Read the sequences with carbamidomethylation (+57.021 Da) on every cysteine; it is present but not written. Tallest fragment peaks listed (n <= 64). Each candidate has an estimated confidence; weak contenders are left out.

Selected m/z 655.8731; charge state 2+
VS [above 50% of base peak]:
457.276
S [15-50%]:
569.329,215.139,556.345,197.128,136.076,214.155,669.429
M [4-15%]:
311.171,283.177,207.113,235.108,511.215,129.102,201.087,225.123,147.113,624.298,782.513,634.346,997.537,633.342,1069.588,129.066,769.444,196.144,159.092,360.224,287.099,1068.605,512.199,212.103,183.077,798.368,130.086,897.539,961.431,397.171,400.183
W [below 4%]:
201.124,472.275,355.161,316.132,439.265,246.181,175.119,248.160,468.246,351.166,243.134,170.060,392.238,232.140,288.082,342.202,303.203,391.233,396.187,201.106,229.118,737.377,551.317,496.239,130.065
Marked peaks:
147.11: y1
246.18: y2
303.20: y3
360.22: y4
457.28: y5
556.35: y6
669.43: y7
782.51: y8
897.54: y9
1069.59: y11
129.10: y1-H2O
130.09: y1-NH3
225.12: b2-NH3
396.19: b4-H2O
397.17: b4-NH3
511.22: b5-H2O
512.20: b5-NH3
624.30: b6-H2O
737.38: b7-H2O
214.16: a2
197.13: internal VP
201.12: internal N[Deamidated]L-CO
212.10: internal PGG
229.12: internal N[Deamidated]L
288.08: internal GDN[Deamidated]
311.17: internal VPGG
342.20: internal N[Deamidated]LI
Rank 1: QIGDN[Deamidated]LIVPGGVK - very likely; or Q[Deamidated]IGDNLIVPGGVK - long shot
Modified residues: deamidation on N5
Elemental formula: C58H99N15O19
Calculated monoisotopic mass: 1309.7242 Da
Matched intensity: 56%
Cleavages seen: 10 of 12
Protein match: Dihydropyrimidinase-related protein 3 (DPYSL3, Q14195)
Observed mass: 1309.732 Da
Residues the ladder does not order: Q1-I2, G3-D4

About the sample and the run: Organism of origin: Homo sapiens. Sample conditions: clinical group: histologically normal; time: adult; material: gallbladder; extract: basic reversed-phase peptide fractionation; method: basic reversed-phase fractionation, LTQ Orbitrap Elite; fraction: 08. The proteins had been digested by trypsin. Acquired with HCD fragmentation.